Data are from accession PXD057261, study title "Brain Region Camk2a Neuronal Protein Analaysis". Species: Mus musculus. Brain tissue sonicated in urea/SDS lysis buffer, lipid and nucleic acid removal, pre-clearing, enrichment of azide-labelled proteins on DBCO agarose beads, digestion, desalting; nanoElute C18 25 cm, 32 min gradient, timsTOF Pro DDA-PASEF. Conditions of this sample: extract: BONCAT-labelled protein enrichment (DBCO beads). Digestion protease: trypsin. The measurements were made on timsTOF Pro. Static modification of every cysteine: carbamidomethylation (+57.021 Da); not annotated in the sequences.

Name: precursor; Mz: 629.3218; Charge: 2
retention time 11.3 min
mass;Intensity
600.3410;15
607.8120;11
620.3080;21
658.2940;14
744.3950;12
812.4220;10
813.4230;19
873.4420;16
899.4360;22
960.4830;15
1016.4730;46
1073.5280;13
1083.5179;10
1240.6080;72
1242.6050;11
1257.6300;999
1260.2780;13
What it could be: {"RGEWEIQPSR": "90%"}
Elemental formula: C54H84N18O17
Theoretical neutral mass: 1256.6262 Da
Mass error: +2.3 ppm
Source protein: Casein kinase I isoform gamma-1 (Csnk1g1, Q8BTH8)
Protein positions: 376-385
Species: Mus musculus
Residues whose order the peaks leave open: R1-E5, I6-Q7, P8-S9
Assigned peaks: y5 = 600.3410, precursor-H2O^2+ = 620.3080, b5 = 658.2940, b7 = 899.4360, b9 = 1083.5179, precursor = 1257.6300